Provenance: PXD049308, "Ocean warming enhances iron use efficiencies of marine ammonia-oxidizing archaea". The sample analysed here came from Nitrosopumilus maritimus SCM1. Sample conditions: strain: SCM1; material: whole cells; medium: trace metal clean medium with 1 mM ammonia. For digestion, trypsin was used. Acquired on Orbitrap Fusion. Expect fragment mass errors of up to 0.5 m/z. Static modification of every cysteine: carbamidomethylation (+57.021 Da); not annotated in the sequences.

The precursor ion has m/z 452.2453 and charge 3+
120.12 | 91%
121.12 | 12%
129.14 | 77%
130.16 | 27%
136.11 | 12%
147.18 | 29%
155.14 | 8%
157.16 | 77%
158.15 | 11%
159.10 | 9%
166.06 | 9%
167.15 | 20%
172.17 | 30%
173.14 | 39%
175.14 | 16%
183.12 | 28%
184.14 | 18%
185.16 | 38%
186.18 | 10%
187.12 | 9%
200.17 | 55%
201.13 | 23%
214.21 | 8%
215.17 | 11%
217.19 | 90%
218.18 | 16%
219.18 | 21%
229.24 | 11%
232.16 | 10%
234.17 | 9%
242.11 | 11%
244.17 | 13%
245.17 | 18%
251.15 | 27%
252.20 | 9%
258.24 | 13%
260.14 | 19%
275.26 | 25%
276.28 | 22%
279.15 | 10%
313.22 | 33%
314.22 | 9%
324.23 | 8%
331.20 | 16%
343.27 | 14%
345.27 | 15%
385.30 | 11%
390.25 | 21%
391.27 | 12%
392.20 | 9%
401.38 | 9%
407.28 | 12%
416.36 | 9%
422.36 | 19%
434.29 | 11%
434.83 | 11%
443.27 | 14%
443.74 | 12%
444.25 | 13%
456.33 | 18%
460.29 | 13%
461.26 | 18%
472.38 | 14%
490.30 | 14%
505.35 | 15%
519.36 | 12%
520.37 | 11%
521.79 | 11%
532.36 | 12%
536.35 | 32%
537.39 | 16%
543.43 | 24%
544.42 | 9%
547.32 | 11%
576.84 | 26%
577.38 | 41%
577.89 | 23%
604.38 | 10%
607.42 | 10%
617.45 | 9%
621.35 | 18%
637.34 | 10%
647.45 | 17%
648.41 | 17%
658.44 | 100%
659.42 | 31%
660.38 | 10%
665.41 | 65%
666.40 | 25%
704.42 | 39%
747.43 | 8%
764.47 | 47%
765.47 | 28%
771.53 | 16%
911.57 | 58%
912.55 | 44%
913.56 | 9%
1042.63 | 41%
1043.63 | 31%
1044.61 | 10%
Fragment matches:
147.18,y1 +K
275.26,y2 +K
422.36,y3 +F
536.35,y4 +N
665.41,y5 +E
764.47,y6 +V
911.57,y7 +F
456.33,y7^2+
1042.63,y8 +M
521.79,y8^2+
621.35,y10^2+ +AQ
185.16,b2 +LA
313.22,b3 +Q
129.14,y1-H2O
258.24,y2-NH3
519.36,y4-NH3
167.15,b2-H2O
157.16,a2
120.12,immonium F
666.40,y5 iso1
765.47,y6 iso1
912.55,y7 iso1
1043.63,y8 iso1
Peptide: LAQMFVENFKK (confidence 99%)
PTMs: none | Molecular formula: C63H99N15O16S | Precursor mass error: +1.9 ppm | Share of listed intensity explained: 38% | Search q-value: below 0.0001 | Protein match: Phosphoenolpyruvate carboxykinase (ATP) (pckA, A9A589) | Location: 472-482 | Protein's organism: Nitrosopumilus maritimus | Precursor neutral mass: 1353.714 Da